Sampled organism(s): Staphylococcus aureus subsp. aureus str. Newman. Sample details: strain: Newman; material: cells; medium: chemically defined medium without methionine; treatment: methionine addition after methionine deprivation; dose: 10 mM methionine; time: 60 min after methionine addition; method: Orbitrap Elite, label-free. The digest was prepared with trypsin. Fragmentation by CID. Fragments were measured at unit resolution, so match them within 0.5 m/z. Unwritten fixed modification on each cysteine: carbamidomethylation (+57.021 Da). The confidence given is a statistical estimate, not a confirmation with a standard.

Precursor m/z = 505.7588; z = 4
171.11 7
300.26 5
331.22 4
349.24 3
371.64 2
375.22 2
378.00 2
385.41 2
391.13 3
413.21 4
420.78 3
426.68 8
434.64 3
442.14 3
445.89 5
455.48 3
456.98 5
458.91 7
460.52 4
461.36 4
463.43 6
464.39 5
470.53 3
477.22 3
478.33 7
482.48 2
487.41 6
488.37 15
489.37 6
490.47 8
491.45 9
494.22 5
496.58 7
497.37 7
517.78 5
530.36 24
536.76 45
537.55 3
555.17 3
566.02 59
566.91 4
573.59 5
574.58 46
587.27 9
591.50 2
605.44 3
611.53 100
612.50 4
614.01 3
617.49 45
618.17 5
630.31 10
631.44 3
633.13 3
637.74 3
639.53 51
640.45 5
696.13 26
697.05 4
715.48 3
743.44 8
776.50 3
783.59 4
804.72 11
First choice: GLELGCLFAFYGHTHVAK - high, 99%
Monoisotopic mass: 2019.0037 Da
Intensity explained: 52%
Protein: Phosphoesterase (NWMN_1065, A0A0H3K885)
Protein positions: 95-112
Protein's organism: Staphylococcus aureus
Residues the ladder does not order: G1-L2, G5-C6, F10-K18
Ions assigned:
mz,ion
171.11,b2
413.21,b4
426.68,y11+++
530.36,y9++
536.76,y14+++
566.02,y10++
574.58,y15+++
617.49,y16+++
630.31,b6
631.44,b6 13C
639.53,y11++
696.13,y12++
743.44,b7
804.72,y14++